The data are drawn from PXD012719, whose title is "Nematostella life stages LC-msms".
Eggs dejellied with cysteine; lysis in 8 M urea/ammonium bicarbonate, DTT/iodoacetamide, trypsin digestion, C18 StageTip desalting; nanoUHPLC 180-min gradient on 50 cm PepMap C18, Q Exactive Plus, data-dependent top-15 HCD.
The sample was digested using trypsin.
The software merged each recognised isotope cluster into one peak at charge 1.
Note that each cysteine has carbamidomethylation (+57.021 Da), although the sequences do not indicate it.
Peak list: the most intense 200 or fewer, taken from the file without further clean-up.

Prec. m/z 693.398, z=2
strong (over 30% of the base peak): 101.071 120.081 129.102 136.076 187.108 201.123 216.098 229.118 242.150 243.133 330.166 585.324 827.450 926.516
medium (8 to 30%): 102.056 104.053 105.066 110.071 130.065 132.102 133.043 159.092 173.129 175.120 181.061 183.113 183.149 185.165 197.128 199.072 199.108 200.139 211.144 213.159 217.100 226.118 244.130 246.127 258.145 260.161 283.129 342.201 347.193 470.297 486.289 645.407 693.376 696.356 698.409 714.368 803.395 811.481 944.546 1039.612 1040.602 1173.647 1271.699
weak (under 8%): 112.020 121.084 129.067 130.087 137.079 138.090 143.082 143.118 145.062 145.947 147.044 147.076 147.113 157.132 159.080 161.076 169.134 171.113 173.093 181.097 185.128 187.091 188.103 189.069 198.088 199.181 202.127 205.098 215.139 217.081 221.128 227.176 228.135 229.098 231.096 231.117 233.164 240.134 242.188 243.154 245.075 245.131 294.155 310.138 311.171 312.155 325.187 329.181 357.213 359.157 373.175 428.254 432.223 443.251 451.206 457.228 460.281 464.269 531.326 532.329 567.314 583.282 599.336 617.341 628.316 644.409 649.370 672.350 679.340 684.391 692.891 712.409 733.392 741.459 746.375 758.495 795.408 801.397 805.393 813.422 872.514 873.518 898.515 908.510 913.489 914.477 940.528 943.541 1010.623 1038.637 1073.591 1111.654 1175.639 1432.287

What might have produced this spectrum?
DLIDKEIVISQL, high

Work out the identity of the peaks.
  132.10 y1
  260.16 y2
  347.19 y3
  460.28 y4
  229.12 b2
  342.20 b3
  457.23 b4
  585.32 b5
  714.37 b6
  827.45 b7
  926.52 b8
  1039.61 b9
  242.15 y2-H2O
  243.13 y2-NH3
  329.18 y3-H2O
  330.17 y3-NH3
  443.25 y4-NH3
  567.31 b5-H2O
  696.36 b6-H2O
  908.51 b8-H2O
  201.12 a2
  684.39 parent-H2O++
  357.21 int. IDK
  373.18 int. DKE
  470.30 int. LIDK
  101.07 Q immonium
  102.06 E immonium
  202.13 a2 isotope
  243.15 y2-H2O isotope

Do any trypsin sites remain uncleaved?
1 skipped, after K5.

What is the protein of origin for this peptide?
Uncharacterized protein (NEMVEDRAFT_v1g246748, A7SQE6), residues 732 to 743.

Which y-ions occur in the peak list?
y1, y2, y3 and y4.

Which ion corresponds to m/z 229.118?
That's b2 at m/z 229.118, in other words the first 2 residues (DL), charge 1+.